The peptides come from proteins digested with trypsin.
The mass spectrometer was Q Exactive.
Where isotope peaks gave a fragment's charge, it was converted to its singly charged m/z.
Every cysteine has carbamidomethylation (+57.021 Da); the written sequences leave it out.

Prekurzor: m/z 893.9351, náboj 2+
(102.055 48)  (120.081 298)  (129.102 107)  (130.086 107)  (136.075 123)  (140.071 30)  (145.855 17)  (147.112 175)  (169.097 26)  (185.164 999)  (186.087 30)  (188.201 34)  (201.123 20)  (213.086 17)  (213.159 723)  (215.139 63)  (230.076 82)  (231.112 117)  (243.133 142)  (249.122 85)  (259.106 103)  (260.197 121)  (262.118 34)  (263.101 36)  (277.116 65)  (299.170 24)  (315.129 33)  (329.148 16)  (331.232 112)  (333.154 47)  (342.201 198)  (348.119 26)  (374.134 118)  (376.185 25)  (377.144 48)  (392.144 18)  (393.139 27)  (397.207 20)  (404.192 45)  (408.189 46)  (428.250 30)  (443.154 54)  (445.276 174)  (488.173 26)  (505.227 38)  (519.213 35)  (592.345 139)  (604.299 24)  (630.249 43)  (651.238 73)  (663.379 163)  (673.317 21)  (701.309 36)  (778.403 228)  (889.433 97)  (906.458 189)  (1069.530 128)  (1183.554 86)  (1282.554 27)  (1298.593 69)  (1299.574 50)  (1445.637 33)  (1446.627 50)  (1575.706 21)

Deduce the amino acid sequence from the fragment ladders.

The precursor at m/z 893.9351, charge 2+, has a neutral mass of 1785.856 Da.

y ions: C-terminus first, starting mass water plus a proton (19.018):
y1 147.112: +128.094 = K
y2 260.197: +113.085 = L/I
y3 331.232: +71.035 = A
y4 445.276: +114.044 = N
y5 592.345: +147.069 = F
y6 663.379: +71.034 = A
y7 778.403: +115.024 = D
y8 906.458: +128.055 = Q
y9 1069.530: +163.072 = Y
y10 1183.554: +114.024 = N
y11 1298.593: +115.039 = D
Delta (MH+ - last y): 488.27 = a stretch of undetermined residues

b series from the N-terminal end, starting value H+ (1.007):
b2 213.159: +212.152 = a gap (could be L/I + V, in either order)
b3 342.201: +129.042 = E
b5 604.299: +262.098 = a gap (could be D + F, or M + M, in either order)

Joining the ladders at b 342.201 and y 1298.593: 147.08 = F

The steps fix [212.152]EFDNYQDAFNALK, where a mass stands for residues that they leave open. Leu and Ile weigh the same, so both are written L.

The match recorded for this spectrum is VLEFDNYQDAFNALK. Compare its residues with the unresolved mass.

212.152: VL, 212.152 by calculation
Total: 1785.857 Da calculated, 1785.856 Da from the precursor.

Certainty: 99%
Fragment ions: 102.055 = E immonium, 120.081 = F immonium, 129.102 = y1-H2O, 130.086 = y1-NH3, 136.075 = Y immonium, 147.112 = y1, 185.164 = a2, 186.087 = int(NA), 213.159 = b2, 215.139 = int(LE-CO), 230.076 = int(DN), 243.133 = int(LE), 249.122 = int(EF-CO), 259.106 = int(EF-H2O), 260.197 = y2, 262.118 = int(FN), 263.101 = int(FD), 277.116 = int(EF), 299.170 = int(NAL), 315.129 = int(QDA), 331.232 = y3, 333.154 = int(AFN), 342.201 = b3, 374.134 = int(EFD-H2O), 377.144 = int(FDN), 392.144 = int(EFD), 393.139 = int(DNY), 404.192 = int(AFNA), 428.250 = y4-NH3, 445.276 = y4, 505.227 = int(LEFD), 592.345 = y5, 604.299 = b5, 663.379 = y6, 701.309 = b6-NH3, 778.403 = y7, 889.433 = y8-NH3, 906.458 = y8, 1069.530 = y9, 1183.554 = y10, 1298.593 = y11